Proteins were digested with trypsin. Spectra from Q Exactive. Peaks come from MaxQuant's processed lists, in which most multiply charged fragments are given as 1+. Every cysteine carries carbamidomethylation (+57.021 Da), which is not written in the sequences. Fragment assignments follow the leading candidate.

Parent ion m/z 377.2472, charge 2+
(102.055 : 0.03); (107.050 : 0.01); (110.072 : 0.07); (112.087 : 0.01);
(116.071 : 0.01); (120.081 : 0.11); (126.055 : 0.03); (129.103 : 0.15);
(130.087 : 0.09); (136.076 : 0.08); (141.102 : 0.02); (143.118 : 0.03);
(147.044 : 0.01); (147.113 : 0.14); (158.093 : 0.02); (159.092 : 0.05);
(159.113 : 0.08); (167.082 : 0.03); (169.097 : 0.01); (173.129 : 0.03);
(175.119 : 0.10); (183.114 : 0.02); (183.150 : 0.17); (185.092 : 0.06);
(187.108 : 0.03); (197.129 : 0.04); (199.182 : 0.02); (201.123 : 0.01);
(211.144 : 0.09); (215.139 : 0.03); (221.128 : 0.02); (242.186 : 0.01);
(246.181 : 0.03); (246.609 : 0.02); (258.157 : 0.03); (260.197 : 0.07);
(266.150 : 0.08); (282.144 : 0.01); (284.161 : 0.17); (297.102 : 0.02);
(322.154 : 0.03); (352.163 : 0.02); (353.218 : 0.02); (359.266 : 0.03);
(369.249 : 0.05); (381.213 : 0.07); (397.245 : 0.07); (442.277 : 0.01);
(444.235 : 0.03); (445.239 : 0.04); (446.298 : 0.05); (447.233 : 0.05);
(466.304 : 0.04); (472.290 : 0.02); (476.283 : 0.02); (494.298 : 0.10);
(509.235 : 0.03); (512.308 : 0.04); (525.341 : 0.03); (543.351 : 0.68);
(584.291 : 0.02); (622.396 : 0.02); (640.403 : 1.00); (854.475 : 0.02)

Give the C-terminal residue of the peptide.
K (lysine).

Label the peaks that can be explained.
129.103  y1-H2O
130.087  y1-NH3
147.113  y1
159.113  int SV-CO
167.082  int PS-H2O
169.097  int SV-H2O
183.150  a2
185.092  int PS
187.108  int SV
211.144  b2
215.139  y4-NH3^2
242.186  y2-H2O
260.197  y2
266.150  int PSV-H2O
282.144  int PPS
284.161  int PSV
359.266  y3
381.213  int PPSV
397.245  int PSVL
446.298  y4
466.304  a5
476.283  b5-H2O
494.298  b5
525.341  y5-H2O
543.351  y5
622.396  y6-H2O
640.403  y6

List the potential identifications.
* IPPSVLK (prob. 0.99)

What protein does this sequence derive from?
Acetyl-CoA carboxylase, putative (Tb08.10K10.720, Q57YR7), residues 1467 to 1473.

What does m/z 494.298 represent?
The m/z 494.298 peak is b5, meaning the first 5 residues (IPPSV), charge 1+.